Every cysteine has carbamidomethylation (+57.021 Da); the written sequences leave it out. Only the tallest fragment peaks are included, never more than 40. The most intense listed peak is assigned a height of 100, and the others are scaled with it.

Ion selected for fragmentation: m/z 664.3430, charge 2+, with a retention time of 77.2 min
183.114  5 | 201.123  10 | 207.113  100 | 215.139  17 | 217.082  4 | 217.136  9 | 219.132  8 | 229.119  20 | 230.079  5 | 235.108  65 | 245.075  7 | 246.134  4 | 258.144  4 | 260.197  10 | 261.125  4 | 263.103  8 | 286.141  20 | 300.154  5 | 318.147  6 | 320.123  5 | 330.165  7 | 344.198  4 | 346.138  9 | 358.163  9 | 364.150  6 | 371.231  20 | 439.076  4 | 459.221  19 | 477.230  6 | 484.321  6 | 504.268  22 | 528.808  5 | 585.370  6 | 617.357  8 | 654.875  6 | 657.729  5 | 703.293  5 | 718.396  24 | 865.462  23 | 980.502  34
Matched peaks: 201.12 = internal ID-CO | 207.11 = a2 | 215.14 = internal TL | 229.12 = internal ID | 235.11 = b2 | 260.20 = y2 | 263.10 = internal DF | 300.15 = internal AID | 330.17 = internal TLD | 346.14 = internal DFT-H2O | 358.16 = internal LDE | 364.15 = internal DFT | 371.23 = y3-H2O | 504.27 = y4 | 617.36 = y5 | 718.40 = y6 | 865.46 = y7 | 980.50 = y8
Best candidate: YAIDFTLDEIK, probability 0.99
Modifications: none
Monoisotopic mass: 1326.6707 Da
Error: +0.5 ppm
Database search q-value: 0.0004
Observed mass: 1326.671 Da

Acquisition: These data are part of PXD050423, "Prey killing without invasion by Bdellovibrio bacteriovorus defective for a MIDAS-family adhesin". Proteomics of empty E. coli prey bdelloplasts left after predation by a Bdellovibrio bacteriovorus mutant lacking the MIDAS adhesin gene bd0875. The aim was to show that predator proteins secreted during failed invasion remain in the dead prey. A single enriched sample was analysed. Sample conditions: organism: Escherichia coli prey with Bdellovibrio bacteriovorus predator; strain: B. bacteriovorus HD100 Δbd0875 on E. coli S17-1; material: empty bdelloplasts enriched by Percoll gradient; genotype: predator deletion of bd0875 (MIDAS adhesin). The digestion used trypsin. MS2 spectra: HCD, acquired on Q Exactive.